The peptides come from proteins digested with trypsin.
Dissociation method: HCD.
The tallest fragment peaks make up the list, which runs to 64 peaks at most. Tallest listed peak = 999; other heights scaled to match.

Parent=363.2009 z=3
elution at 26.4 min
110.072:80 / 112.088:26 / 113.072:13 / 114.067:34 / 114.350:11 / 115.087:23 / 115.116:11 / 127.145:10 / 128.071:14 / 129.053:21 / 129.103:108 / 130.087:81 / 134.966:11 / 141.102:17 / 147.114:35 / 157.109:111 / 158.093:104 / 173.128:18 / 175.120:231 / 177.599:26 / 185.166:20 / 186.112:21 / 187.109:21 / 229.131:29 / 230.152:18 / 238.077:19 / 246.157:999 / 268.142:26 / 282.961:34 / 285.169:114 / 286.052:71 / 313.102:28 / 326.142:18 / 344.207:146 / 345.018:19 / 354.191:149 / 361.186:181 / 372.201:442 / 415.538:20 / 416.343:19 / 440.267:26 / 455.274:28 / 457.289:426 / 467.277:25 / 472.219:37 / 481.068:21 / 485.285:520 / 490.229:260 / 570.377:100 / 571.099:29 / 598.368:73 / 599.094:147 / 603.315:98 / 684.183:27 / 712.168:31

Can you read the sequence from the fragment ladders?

Precursor at m/z 363.2009 and 3+, hence neutral mass 1086.581 Da.

Take water plus a proton (19.018) as the start and read the y series from the C-terminus:
y1 175.120: +156.102 = R
y2 246.157: +71.037 = A
y3 361.186: +115.029 = D
y4 490.229: +129.043 = E
y5 603.315: +113.086 = L/I
Spacing between the final y ion and MH+: 484.27 = residues left unassigned

b ladder from the N-terminus, baseline proton = 1.007:
b2 285.169: +284.162 = perhaps Q + R (order unknown)
b3 372.201: +87.032 = S
b4 485.285: +113.084 = L/I
b5 598.368: +113.083 = L/I

The steps fix [284.162 Da]SLLEDAR, where a mass stands for residues that they leave open. Any L could be I.

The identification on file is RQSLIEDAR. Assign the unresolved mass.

RQ weighs 284.160, for the gap of 284.162.
Peptide mass: 1086.578 Da (calculated).

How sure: 99%
Fragment ions:
246.16 → y(2)
485.29 → b(4)
372.20 → b(3)
457.29 → a(4)
490.23 → y(4)
175.12 → y(1)
361.19 → y(3)
354.19 → b(3)-H2O
344.21 → a(3)
285.17 → b(2)
157.11 → y(1)-H2O
158.09 → y(1)-NH3
570.38 → a(5)
603.32 → y(5)
598.37 → b(5)
472.22 → y(4)-H2O
229.13 → y(2)-NH3
268.14 → b(2)-NH3
112.09 → imm R-NH3
177.60 → b(3)-H2O 2+
467.28 → b(4)-H2O